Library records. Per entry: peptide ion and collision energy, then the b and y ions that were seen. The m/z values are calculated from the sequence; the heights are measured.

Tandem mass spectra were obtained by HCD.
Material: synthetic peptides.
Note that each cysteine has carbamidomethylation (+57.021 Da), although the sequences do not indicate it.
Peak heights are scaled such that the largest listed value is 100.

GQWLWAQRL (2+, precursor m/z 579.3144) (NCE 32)
<peaks>
m/z: 186.087 Int.: 37 = b(2)
m/z: 288.203 Int.: 6 = y(2)
m/z: 372.167 Int.: 25 = b(3)
m/z: 416.262 Int.: 10 = y(3)
m/z: 485.251 Int.: 5 = b(4)
m/z: 487.299 Int.: 40 = y(4)
m/z: 671.330 Int.: 2 = b(5)
m/z: 673.378 Int.: 100 = y(5)
m/z: 786.462 Int.: 47 = y(6)
m/z: 972.541 Int.: 44 = y(7)
</peaks>

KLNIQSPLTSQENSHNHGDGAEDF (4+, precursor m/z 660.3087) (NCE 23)
<peaks>
m/z: 166.086 Int.: 41 = y(1)
m/z: 281.113 Int.: 19 = y(2)
m/z: 299.190 Int.: 4 = b(5)++
m/z: 342.706 Int.: 5 = b(6)++
m/z: 356.229 Int.: 2 = b(3)
m/z: 391.232 Int.: 5 = b(7)++
m/z: 469.313 Int.: 6 = b(4)
m/z: 498.298 Int.: 4 = b(9)++
m/z: 582.231 Int.: 1 = y(16)+++
m/z: 597.372 Int.: 7 = b(5)
m/z: 652.277 Int.: 12 = y(18)+++
m/z: 681.288 Int.: 3 = y(19)+++
m/z: 684.404 Int.: 15 = b(6)
m/z: 701.007 Int.: 3 = b(19)+++
m/z: 714.774 Int.: 2 = y(13)++
m/z: 720.014 Int.: 2 = b(20)+++
m/z: 743.693 Int.: 7 = b(21)+++
m/z: 778.803 Int.: 2 = y(14)++
m/z: 786.707 Int.: 30 = b(22)+++
m/z: 822.319 Int.: 16 = y(15)++
m/z: 825.049 Int.: 100 = b(23)+++
m/z: 872.843 Int.: 27 = y(16)++
m/z: 894.541 Int.: 4 = b(8)
m/z: 929.385 Int.: 5 = y(17)++
m/z: 964.982 Int.: 2 = b(17)++
m/z: 977.912 Int.: 14 = y(18)++
m/z: 1021.428 Int.: 4 = y(19)++
</peaks>

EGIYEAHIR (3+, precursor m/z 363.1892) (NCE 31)
<peaks>
m/z: 175.119 Int.: 28 = y(1)
m/z: 187.071 Int.: 1 = b(2)
m/z: 213.135 Int.: 38 = y(3)++
m/z: 248.653 Int.: 26 = y(4)++
m/z: 288.203 Int.: 35 = y(2)
m/z: 313.174 Int.: 11 = y(5)++
m/z: 394.706 Int.: 38 = y(6)++
m/z: 425.262 Int.: 33 = y(3)
m/z: 496.299 Int.: 100 = y(4)
m/z: 625.342 Int.: 66 = y(5)
m/z: 788.405 Int.: 19 = y(6)
</peaks>

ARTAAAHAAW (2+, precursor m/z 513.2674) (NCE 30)
<peaks>
m/z: 205.097 Int.: 15 = y(1)
m/z: 276.134 Int.: 9 = y(2)
m/z: 340.185 Int.: 100 = b(7)++
m/z: 347.171 Int.: 2 = y(3)
m/z: 375.704 Int.: 96 = b(8)++
m/z: 411.222 Int.: 57 = b(9)++
m/z: 471.267 Int.: 2 = b(5)
m/z: 484.230 Int.: 2 = y(4)
m/z: 542.305 Int.: 28 = b(6)
m/z: 555.267 Int.: 2 = y(5)
m/z: 679.363 Int.: 10 = b(7)
m/z: 750.401 Int.: 5 = b(8)
m/z: 821.438 Int.: 2 = b(9)
</peaks>

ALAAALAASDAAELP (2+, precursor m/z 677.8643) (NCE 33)
<peaks>
m/z: 116.071 Int.: 100 = y(1)
m/z: 185.128 Int.: 13 = b(2)
m/z: 229.155 Int.: 22 = y(2)
m/z: 256.166 Int.: 17 = b(3)
m/z: 327.203 Int.: 18 = b(4)
m/z: 398.240 Int.: 24 = b(5)
m/z: 511.324 Int.: 21 = b(6)
m/z: 582.361 Int.: 22 = b(7)
m/z: 653.398 Int.: 17 = b(8)
m/z: 740.430 Int.: 7 = b(9)
m/z: 855.457 Int.: 13 = b(10)
m/z: 926.494 Int.: 23 = b(11)
m/z: 997.531 Int.: 9 = b(12)
</peaks>

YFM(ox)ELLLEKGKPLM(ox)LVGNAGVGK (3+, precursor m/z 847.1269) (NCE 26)
<peaks>
m/z: 204.134 Int.: 67 = y(2)
m/z: 586.329 Int.: 100 = y(12)++
m/z: 587.217 Int.: 67 = b(4)
m/z: 602.326 Int.: 67 = y(7)
m/z: 700.301 Int.: 67 = b(5)
m/z: 701.394 Int.: 33 = y(8)
m/z: 807.456 Int.: 33 = y(16)++
m/z: 813.385 Int.: 33 = b(6)
m/z: 863.998 Int.: 100 = y(17)++
m/z: 920.540 Int.: 100 = y(18)++
m/z: 977.082 Int.: 67 = y(19)++
m/z: 1171.650 Int.: 33 = y(12)
</peaks>

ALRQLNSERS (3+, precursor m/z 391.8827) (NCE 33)
<peaks>
m/z: 106.050 Int.: 3 = y(1)
m/z: 171.118 Int.: 1 = b(3)++
m/z: 185.128 Int.: 8 = b(2)
m/z: 235.148 Int.: 9 = b(4)++
m/z: 239.616 Int.: 3 = y(4)++
m/z: 262.151 Int.: 23 = y(2)
m/z: 341.230 Int.: 39 = b(3)
m/z: 391.194 Int.: 35 = y(3)
m/z: 469.288 Int.: 68 = b(4)
m/z: 478.226 Int.: 100 = y(4)
m/z: 495.260 Int.: 58 = y(8)++
m/z: 551.802 Int.: 34 = y(9)++
m/z: 582.372 Int.: 23 = b(5)
m/z: 592.269 Int.: 49 = y(5)
m/z: 696.415 Int.: 4 = b(6)
m/z: 705.353 Int.: 3 = y(6)
m/z: 833.411 Int.: 2 = y(7)
</peaks>

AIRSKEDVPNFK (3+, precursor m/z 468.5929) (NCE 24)
<peaks>
m/z: 147.113 Int.: 12 = y(1)
m/z: 185.128 Int.: 7 = b(2)
m/z: 253.142 Int.: 12 = y(4)++
m/z: 278.682 Int.: 7 = b(5)++
m/z: 294.181 Int.: 7 = y(2)
m/z: 343.203 Int.: 22 = b(6)++
m/z: 400.717 Int.: 59 = b(7)++
m/z: 408.224 Int.: 5 = y(3)
m/z: 450.251 Int.: 61 = b(8)++
m/z: 505.277 Int.: 100 = y(4)
m/z: 555.799 Int.: 12 = b(10)++
m/z: 604.345 Int.: 24 = y(5)
m/z: 610.325 Int.: 10 = y(10)++
m/z: 629.333 Int.: 17 = b(11)++
m/z: 666.867 Int.: 7 = y(11)++
m/z: 685.399 Int.: 5 = b(6)
m/z: 719.372 Int.: 29 = y(6)
m/z: 800.426 Int.: 12 = b(7)
m/z: 848.415 Int.: 7 = y(7)
m/z: 899.495 Int.: 7 = b(8)
</peaks>